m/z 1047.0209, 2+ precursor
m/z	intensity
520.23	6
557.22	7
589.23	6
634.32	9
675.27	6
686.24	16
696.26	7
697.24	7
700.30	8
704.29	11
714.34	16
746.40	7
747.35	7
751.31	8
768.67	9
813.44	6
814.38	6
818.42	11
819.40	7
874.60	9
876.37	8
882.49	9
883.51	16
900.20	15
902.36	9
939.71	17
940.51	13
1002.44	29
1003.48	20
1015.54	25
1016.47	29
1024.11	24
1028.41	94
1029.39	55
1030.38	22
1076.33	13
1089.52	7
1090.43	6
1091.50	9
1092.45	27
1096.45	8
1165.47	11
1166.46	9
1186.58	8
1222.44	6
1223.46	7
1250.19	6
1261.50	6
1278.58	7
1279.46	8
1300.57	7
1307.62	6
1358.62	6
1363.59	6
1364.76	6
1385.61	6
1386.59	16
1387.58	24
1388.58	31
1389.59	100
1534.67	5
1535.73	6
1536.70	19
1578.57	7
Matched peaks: nothing assigned
Top candidate: no reliable match

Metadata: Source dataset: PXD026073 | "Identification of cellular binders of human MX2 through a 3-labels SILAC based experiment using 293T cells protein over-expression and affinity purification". Sample from Homo sapiens. Sample conditions: strain: 293T; material: cell lysate; extract: streptavidin affinity purification. Peptides were produced with trypsin as the protease. The measurements were made on LTQ Orbitrap Velos. Low-resolution MS/MS; allow 0.5 m/z on fragment masses.